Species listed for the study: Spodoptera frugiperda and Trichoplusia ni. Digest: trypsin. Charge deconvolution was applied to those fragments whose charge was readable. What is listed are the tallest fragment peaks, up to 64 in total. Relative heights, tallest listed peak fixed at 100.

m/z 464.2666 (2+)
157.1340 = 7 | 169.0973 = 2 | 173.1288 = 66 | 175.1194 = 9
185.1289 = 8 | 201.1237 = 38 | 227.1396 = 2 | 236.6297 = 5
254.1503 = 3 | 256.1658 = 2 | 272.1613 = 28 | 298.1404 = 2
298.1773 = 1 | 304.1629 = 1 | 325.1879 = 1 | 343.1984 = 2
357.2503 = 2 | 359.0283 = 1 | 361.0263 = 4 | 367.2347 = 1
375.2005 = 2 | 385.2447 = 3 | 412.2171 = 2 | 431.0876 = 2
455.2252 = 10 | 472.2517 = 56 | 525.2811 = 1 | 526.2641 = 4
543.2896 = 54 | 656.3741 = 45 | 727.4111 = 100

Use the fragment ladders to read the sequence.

A precursor at m/z 464.2666 with charge 2+ means a neutral mass of 926.519 Da.

y ladder from the C-terminus, baseline water + proton = 19.018:
y1 175.1194: +156.1016 = R
y2 304.1629: +129.0435 = E
y3 375.2005: +71.0376 = A
y4 472.2517: +97.0512 = P
y5 543.2896: +71.0379 = A
y6 656.3741: +113.0845 = L/I
y7 727.4111: +71.0370 = A
Between the last y ion and the whole peptide (MH+): 200.11 = possibly L/I + S, or T + V

b ladder as read from the N-terminus, with a proton (1.007) as the base:
b2 201.1237: +200.1164 = possibly L/I + S, or T + V
b3 272.1613: +71.0376 = A
b4 385.2447: +113.0834 = L/I

Together the steps give [200.1164]ALAPAER, with each open stretch written as its mass. Each L may be isoleucine.

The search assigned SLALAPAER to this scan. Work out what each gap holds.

- SL: calculated 200.116, observed 200.1164
Peptide mass: 926.519 Da (calculated).

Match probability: 0.99
Interpreted peaks:
int(LA-CO)	157.1340
int(AP)	169.0973
a2	173.1288
y1	175.1194
int(LA)	185.1289
b2	201.1237
y4++	236.6297
b3-H2O	254.1503
int(ALA)	256.1658
b3	272.1613
int(PAE)	298.1404
y2	304.1629
a4	357.2503
b4-H2O	367.2347
y3	375.2005
b4	385.2447
y4-NH3	455.2252
y4	472.2517
y5-H2O	525.2811
y5-NH3	526.2641
y5	543.2896
y6	656.3741
y7	727.4111